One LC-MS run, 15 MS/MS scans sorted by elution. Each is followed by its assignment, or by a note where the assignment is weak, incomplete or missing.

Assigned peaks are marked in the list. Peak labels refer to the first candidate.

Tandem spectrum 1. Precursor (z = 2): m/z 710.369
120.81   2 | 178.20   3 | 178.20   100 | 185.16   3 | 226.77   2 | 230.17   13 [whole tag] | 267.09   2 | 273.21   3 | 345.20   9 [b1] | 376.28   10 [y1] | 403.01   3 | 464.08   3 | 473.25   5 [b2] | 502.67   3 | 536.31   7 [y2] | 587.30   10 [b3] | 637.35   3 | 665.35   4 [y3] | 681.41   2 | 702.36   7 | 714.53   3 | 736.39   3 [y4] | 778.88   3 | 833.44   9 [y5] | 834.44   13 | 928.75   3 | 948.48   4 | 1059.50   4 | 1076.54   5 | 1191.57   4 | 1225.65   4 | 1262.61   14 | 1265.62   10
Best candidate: [TMT6plex]-DQNPAEC[Carbamidomethyl]K[TMT6plex], confident

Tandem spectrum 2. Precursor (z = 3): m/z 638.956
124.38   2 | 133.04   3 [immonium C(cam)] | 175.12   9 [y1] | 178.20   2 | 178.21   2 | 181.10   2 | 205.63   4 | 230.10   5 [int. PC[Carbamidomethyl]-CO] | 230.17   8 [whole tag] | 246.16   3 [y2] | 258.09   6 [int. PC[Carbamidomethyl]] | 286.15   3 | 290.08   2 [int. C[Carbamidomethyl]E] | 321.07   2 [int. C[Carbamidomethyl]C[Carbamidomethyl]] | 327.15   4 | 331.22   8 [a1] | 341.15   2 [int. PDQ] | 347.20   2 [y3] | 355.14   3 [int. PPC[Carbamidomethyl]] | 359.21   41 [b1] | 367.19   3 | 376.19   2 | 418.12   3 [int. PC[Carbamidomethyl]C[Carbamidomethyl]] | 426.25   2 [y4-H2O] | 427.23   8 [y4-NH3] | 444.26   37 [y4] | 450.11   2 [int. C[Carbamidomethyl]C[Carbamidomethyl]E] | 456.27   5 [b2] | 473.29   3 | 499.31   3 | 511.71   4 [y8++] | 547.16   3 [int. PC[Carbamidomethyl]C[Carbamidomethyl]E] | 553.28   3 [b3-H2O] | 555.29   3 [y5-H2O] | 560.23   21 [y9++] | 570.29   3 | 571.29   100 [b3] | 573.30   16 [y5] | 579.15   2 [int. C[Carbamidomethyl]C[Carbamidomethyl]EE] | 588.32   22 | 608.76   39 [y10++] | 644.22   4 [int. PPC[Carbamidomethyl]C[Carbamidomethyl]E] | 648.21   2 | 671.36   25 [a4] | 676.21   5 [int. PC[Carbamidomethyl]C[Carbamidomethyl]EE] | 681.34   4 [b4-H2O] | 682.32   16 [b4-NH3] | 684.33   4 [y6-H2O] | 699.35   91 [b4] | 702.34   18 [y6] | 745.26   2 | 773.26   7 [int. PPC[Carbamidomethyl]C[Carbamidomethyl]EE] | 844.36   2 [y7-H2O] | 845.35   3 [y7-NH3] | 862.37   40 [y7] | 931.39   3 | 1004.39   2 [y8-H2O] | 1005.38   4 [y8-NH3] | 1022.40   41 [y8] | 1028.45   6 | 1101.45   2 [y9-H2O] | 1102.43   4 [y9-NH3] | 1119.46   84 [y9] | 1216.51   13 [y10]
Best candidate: [TMT6plex]-EPDQPPC[Carbamidomethyl]C[Carbamidomethyl]EEPTAR, confident

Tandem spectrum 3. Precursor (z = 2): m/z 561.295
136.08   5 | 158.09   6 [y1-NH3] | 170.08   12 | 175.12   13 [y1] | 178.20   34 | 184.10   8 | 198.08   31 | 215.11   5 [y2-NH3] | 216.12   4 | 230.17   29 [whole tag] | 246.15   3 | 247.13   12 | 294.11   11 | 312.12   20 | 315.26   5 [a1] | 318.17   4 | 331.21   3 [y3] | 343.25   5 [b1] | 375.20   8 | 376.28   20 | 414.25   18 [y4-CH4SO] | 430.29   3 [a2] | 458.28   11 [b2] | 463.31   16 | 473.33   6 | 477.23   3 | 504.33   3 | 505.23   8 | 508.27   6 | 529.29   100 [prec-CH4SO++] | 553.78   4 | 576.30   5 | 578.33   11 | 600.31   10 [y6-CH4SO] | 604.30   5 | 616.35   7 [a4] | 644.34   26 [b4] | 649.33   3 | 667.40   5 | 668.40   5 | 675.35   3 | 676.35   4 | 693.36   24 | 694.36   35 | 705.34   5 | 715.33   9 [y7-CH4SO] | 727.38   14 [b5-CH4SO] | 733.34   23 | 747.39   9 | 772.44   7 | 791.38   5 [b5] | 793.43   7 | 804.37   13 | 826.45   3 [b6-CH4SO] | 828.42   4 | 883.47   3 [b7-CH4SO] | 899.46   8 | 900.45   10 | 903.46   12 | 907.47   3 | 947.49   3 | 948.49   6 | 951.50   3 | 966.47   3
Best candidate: [TMT6plex]-IDADM[Oxidation]VGR, fairly confident

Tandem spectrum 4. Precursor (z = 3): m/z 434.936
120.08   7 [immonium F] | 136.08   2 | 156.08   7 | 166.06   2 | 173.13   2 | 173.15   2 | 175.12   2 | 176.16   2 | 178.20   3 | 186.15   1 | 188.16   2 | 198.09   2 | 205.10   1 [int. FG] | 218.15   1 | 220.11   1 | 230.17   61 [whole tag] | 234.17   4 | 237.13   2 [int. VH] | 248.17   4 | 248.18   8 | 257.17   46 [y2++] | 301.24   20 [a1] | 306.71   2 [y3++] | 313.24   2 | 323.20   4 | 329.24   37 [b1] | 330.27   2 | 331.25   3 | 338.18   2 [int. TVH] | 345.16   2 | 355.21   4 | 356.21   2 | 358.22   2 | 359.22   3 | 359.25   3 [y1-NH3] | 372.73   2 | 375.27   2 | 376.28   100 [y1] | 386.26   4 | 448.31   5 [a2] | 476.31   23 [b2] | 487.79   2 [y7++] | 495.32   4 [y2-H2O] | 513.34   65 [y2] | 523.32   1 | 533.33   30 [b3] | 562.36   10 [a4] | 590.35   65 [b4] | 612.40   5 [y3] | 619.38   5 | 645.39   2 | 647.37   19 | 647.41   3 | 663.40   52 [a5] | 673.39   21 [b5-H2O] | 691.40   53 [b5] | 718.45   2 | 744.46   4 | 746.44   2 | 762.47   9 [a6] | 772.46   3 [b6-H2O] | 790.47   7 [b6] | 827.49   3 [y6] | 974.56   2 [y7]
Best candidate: [TMT6plex]-VFGGTVHK[TMT6plex], confident

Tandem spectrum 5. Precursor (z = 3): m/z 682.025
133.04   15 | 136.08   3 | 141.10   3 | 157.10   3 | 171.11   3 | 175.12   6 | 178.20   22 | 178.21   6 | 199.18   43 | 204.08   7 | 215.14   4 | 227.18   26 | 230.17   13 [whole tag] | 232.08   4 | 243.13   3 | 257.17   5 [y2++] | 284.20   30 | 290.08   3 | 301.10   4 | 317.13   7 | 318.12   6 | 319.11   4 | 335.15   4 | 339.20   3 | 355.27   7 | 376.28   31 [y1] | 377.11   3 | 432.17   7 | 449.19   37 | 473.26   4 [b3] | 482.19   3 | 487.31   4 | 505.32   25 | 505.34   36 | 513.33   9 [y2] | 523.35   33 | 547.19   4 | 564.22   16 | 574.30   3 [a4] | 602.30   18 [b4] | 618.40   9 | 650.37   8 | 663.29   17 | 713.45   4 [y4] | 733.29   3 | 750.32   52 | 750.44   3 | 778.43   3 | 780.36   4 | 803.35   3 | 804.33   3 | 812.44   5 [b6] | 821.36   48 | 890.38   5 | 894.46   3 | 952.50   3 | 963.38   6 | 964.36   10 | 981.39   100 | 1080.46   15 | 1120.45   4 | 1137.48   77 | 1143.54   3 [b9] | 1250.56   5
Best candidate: [TMT6plex]-EGGEPITDDSTSLHK[TMT6plex], fairly confident

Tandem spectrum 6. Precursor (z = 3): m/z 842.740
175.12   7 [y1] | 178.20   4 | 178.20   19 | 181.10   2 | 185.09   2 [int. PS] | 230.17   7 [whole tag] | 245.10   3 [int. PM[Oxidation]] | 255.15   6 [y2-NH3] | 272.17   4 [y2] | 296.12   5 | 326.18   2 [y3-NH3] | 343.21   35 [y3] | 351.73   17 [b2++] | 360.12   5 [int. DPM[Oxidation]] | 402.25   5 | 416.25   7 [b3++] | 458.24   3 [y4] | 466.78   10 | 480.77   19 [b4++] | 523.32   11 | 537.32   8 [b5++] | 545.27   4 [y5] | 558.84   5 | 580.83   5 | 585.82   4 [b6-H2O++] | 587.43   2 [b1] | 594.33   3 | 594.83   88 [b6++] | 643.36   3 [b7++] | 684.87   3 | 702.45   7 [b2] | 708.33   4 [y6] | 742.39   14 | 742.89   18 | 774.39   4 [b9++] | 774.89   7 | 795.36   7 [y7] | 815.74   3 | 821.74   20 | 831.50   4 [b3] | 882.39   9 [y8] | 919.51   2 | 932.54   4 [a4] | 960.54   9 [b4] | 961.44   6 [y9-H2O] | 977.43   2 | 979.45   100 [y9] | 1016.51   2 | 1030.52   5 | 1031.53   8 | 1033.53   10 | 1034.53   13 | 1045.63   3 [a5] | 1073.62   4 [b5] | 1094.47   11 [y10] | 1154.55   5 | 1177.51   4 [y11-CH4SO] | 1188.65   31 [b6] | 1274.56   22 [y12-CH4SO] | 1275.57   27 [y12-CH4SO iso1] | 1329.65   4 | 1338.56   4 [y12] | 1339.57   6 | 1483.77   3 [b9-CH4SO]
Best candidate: [TMT6plex]-K[TMT6plex]DEELDPM[Oxidation]DPSSYSDAPR, confident

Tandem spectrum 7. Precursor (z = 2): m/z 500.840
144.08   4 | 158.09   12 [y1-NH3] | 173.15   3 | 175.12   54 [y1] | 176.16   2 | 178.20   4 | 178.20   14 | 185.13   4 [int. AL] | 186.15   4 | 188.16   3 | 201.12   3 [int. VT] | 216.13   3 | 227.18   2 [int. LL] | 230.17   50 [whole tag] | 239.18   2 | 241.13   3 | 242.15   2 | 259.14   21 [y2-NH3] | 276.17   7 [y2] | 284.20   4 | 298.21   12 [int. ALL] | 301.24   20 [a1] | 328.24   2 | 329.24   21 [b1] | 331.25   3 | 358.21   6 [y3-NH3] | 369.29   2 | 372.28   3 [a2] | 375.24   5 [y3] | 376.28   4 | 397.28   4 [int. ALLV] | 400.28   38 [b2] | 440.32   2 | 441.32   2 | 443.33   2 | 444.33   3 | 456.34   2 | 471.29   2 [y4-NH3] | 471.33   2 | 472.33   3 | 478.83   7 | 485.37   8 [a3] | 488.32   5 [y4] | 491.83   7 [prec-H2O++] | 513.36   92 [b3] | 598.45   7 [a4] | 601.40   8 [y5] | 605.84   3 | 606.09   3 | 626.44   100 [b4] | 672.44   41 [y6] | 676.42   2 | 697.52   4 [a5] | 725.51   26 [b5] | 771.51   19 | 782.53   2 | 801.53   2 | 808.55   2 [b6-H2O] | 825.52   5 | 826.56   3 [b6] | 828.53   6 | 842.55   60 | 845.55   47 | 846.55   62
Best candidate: [TMT6plex]-VALLVTR, confident

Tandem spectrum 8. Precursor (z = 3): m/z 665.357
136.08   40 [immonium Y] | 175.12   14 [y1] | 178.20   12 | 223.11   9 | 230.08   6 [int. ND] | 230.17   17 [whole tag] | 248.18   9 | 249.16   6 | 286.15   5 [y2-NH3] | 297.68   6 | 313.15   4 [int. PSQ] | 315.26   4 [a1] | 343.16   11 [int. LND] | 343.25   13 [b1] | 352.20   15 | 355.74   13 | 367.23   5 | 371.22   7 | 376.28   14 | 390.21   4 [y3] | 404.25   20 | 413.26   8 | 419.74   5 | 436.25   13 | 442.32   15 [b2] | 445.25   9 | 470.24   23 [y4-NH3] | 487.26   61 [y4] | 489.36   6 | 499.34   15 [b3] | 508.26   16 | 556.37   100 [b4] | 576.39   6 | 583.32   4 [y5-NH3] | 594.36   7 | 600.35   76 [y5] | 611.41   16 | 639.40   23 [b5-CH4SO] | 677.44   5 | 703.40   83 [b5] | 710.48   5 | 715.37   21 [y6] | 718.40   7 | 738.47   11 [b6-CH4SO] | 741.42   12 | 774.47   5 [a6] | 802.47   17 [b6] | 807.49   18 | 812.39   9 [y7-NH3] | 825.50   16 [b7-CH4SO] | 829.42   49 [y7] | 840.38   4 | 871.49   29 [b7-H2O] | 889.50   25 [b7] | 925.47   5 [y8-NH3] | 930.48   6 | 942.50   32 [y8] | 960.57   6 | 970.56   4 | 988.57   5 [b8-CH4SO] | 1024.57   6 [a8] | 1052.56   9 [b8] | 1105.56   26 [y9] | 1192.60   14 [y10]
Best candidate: [TMT6plex]-LVGGM[Oxidation]VSYLNDLPSQR, confident

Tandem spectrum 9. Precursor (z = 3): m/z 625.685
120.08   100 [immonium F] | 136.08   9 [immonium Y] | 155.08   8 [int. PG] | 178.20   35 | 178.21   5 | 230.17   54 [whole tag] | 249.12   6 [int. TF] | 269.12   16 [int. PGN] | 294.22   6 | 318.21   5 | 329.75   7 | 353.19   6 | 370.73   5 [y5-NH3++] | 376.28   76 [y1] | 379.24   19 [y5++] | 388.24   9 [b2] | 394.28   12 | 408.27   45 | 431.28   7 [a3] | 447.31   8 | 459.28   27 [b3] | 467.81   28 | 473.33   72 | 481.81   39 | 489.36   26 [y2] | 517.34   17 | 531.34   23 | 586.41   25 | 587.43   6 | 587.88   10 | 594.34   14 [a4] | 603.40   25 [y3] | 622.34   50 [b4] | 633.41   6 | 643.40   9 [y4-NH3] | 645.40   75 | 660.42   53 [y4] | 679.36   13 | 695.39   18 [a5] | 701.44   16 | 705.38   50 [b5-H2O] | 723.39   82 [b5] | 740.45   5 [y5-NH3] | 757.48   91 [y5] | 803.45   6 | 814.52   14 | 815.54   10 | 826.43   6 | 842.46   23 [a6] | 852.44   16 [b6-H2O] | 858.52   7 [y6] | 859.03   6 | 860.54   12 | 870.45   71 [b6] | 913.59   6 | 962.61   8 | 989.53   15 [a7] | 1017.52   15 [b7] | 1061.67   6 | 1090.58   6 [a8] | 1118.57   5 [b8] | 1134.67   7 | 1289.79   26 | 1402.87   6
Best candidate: [TMT6plex]-GTAYTFFTPGNLK[TMT6plex], confident

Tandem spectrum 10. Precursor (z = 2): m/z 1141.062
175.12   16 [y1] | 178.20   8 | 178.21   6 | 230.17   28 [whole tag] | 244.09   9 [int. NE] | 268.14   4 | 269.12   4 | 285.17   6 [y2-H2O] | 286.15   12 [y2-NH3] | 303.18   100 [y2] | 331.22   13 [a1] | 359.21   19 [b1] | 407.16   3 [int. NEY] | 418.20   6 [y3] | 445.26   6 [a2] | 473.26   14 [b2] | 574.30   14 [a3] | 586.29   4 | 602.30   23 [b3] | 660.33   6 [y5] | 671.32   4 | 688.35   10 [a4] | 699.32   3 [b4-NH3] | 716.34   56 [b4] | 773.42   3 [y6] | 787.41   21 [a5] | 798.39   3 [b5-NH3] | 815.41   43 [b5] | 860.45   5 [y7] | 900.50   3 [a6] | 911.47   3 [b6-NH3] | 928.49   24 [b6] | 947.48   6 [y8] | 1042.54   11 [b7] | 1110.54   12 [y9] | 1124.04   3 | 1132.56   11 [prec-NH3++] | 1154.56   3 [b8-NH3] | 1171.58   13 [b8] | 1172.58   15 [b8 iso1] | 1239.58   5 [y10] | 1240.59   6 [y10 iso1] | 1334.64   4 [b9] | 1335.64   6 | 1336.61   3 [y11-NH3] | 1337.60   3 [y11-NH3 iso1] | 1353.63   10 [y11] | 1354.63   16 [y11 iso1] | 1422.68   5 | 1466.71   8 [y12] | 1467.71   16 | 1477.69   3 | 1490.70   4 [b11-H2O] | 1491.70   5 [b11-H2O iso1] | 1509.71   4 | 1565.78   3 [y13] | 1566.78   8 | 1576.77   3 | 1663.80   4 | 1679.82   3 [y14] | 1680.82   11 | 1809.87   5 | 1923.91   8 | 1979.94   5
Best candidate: [TMT6plex]-ENENVINEYSSILEDQR, confident

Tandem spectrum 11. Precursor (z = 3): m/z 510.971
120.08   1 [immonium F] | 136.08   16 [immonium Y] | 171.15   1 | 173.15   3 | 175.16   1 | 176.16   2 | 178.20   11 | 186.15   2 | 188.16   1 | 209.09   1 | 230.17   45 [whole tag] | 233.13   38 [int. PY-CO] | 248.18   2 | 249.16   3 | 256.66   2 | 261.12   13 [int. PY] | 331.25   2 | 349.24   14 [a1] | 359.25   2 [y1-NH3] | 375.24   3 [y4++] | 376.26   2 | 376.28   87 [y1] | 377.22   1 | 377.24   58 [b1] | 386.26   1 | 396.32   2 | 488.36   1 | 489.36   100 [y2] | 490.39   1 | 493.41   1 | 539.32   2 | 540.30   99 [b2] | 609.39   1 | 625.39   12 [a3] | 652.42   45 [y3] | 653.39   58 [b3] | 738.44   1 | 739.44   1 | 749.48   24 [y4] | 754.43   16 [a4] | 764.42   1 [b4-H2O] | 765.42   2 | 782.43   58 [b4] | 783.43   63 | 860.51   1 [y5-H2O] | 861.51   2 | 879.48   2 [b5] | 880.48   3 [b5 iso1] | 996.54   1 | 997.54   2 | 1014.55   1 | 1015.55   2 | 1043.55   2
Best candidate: [TMT6plex]-FYLEPYLK[TMT6plex], confident

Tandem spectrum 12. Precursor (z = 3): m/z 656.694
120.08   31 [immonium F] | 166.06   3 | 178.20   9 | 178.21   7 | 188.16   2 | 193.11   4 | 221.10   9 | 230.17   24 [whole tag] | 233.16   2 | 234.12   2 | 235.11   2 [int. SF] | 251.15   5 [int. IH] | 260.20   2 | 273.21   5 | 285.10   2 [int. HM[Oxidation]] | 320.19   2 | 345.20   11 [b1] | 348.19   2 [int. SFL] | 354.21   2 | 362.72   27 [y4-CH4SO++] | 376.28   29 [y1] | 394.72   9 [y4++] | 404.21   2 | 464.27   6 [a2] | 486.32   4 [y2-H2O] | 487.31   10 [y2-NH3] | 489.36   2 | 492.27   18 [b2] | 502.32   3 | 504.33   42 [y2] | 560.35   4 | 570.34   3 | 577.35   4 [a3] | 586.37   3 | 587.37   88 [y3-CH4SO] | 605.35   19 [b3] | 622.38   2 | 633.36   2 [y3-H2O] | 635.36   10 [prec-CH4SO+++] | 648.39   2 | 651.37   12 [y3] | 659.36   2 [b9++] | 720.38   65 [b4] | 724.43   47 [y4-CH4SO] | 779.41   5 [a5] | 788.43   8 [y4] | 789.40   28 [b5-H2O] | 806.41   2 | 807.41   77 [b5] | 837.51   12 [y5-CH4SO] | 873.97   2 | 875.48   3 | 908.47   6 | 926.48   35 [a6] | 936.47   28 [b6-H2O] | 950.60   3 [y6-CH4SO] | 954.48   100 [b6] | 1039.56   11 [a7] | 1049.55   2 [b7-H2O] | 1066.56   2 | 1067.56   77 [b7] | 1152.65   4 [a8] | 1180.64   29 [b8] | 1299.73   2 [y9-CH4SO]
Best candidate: [TMT6plex]-DFIDSFLIHM[Oxidation]QK[TMT6plex], confident

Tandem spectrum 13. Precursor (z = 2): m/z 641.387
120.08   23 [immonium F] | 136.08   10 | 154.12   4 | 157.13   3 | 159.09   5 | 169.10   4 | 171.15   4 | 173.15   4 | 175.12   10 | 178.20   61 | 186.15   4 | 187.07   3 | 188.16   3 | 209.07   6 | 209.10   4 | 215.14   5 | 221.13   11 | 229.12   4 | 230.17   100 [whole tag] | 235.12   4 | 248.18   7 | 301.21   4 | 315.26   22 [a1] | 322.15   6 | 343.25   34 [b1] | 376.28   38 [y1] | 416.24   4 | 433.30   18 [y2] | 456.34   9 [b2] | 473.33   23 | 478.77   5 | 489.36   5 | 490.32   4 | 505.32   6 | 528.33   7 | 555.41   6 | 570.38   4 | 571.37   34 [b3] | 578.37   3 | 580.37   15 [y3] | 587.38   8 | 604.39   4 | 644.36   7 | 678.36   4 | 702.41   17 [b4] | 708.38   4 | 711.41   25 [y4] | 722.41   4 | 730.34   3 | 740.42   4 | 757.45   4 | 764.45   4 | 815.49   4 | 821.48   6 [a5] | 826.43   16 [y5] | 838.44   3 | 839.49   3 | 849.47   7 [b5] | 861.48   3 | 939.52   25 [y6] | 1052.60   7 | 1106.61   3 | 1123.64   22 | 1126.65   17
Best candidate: [TMT6plex]-ILDMFGK[TMT6plex], tentative / [TMT6plex]-LLDMFGK[TMT6plex], tentative

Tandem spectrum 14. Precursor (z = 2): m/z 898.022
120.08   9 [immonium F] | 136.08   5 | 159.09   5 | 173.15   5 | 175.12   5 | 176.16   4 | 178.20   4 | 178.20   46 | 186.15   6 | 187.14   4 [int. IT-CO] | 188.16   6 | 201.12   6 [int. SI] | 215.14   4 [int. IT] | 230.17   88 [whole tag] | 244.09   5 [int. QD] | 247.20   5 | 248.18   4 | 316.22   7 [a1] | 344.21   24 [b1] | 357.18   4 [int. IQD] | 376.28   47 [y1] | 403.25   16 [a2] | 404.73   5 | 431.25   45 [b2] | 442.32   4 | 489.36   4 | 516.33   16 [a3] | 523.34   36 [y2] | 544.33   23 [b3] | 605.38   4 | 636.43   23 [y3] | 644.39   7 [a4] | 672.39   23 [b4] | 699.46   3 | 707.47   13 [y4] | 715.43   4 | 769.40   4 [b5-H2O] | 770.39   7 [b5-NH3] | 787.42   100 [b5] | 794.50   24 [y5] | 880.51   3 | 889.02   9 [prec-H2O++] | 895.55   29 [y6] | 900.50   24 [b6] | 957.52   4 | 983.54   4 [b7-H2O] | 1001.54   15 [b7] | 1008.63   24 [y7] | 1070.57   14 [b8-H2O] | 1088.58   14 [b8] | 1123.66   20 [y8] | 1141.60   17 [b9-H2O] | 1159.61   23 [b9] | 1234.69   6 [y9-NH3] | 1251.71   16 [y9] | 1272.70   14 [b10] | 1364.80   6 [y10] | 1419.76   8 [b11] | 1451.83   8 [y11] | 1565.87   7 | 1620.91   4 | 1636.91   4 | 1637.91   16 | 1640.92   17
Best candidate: [TMT6plex]-NSIQDITSALFK[TMT6plex], confident

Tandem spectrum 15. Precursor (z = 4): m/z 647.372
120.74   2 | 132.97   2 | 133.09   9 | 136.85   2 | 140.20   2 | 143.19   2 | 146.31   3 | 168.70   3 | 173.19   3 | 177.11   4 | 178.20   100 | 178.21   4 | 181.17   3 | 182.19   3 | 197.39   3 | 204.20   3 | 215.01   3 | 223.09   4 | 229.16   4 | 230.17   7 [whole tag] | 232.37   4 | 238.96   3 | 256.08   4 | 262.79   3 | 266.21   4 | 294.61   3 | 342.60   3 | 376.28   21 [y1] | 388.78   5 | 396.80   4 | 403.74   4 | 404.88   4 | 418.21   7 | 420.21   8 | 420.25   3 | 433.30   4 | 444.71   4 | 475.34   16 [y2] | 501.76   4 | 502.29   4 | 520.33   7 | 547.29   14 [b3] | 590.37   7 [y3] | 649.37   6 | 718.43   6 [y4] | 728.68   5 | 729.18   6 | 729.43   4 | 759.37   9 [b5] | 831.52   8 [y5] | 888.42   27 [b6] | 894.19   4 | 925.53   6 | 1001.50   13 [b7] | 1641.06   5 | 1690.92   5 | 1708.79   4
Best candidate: [TMT6plex]-DTTPDELLSAVLTAVLQDVK[TMT6plex], fairly confident

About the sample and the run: Source species: Mus musculus. Liver lysed in 8 M urea/TEAB, digested with LysC and trypsin, TMT 10-plex labelled, basic pH reverse-phase fractionation into 24 fractions, each run 2 h on Easy nLC 1200 with Orbitrap Fusion Lumos, HCD MS2. Conditions of this sample: run type: fraction series; material: liver; genotype: Hlcs floxed; time: 24 h fasted; tmt mix: eGFP-injected control and iCre-injected Hlcs liver knockout; fraction: 12. The protease here was trypsin. Spectra were recorded on Orbitrap Fusion Lumos using HCD fragmentation.